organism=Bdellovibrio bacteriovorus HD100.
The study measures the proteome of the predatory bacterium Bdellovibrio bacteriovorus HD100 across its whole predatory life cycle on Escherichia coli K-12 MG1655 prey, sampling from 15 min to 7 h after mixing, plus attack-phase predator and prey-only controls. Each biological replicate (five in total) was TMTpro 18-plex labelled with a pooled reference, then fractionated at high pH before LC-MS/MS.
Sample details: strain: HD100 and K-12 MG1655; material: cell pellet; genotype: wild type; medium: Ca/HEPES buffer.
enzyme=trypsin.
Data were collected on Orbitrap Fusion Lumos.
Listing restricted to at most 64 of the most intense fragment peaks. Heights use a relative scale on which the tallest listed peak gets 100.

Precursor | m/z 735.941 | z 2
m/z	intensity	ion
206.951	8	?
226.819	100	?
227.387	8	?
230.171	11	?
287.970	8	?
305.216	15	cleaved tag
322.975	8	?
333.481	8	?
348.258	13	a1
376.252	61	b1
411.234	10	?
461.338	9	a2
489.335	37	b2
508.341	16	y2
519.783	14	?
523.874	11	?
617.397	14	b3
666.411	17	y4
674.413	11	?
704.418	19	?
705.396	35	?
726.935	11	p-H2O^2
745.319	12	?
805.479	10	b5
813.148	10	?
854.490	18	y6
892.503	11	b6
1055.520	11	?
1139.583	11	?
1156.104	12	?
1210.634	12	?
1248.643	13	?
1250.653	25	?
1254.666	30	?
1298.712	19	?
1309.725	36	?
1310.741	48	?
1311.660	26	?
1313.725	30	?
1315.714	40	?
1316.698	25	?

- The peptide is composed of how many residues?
  9 residues.

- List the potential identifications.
  (tmtpro)-AIQSTSAGK(tmtpro), 0.99

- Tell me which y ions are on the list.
  y2, y4 and y6.

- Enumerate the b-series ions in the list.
  b1, b2, b3, b5 and b6.

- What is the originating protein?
  OmpH protein (ompH, Q6MMX8), residues 31 to 39.